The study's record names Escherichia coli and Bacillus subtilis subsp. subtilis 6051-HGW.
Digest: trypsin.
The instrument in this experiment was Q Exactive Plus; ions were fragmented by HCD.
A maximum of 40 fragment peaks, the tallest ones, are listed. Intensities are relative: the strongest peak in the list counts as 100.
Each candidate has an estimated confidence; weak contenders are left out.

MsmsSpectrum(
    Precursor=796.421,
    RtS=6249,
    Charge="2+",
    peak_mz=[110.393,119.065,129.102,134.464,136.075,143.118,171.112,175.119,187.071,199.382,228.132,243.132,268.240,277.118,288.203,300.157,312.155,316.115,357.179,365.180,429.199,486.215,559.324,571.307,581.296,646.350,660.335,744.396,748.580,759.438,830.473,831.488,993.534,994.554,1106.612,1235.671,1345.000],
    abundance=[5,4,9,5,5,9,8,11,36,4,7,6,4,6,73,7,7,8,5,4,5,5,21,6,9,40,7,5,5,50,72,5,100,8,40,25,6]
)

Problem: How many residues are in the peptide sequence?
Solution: The peptide is 15 residues long.

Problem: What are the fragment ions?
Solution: immonium Y at 136.075 | a2 at 143.118 | b2 at 171.112 | y1 at 175.119 | internal GE at 187.071 | b3 at 228.132 | internal EL at 243.132 | y2 at 288.203 | internal LGE at 300.157 | internal GEE at 316.115 | b4 at 357.179 | internal LGEE at 429.199 | b5 at 486.215 | y5 at 559.324 | b6-H2O at 581.296 | y6 at 646.350 | y7 at 759.438 | y8 at 830.473 | y9 at 993.534 | y10 at 1106.612 | y11 at 1235.671

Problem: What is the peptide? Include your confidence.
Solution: GLGEELYALSGVDIR (confidence 99%)

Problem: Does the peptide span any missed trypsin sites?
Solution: No missed sites.

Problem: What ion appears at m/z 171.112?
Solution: At m/z 171.112: b2, corresponding to the first 2 residues (GL), charge 1+.